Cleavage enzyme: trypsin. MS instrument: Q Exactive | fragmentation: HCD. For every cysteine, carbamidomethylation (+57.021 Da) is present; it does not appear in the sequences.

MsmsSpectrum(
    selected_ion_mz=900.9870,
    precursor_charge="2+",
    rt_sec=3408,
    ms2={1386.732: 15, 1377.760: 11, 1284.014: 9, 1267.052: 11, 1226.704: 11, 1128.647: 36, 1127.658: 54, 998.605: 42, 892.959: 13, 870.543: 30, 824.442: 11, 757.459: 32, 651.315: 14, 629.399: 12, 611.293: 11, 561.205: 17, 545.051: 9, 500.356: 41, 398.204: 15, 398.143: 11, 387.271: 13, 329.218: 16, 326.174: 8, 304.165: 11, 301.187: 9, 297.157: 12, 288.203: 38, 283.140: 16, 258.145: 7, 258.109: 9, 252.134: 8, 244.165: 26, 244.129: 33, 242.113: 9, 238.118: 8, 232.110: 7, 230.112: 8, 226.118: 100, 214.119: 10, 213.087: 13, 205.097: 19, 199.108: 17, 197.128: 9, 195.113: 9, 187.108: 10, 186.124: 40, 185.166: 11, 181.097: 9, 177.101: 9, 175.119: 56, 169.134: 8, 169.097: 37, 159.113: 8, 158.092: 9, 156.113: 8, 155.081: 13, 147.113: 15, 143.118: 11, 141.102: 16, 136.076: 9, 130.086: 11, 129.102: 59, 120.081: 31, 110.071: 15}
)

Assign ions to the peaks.
175.119 is y1, 288.203 is y2, 387.271 is y3, 500.356 is y4, 629.399 is y5, 757.459 is y6, 870.543 is y7, 998.605 is y8, 1226.704 is y10, 1386.732 is y11, 186.124 is b2, 651.315 is b11^2+, 158.092 is y1-NH3, 169.097 is b2-NH3, 398.204 is b4-NH3

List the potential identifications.
KGTQCVEQIQELVLR - 0.99

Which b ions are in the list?
b2 and b11.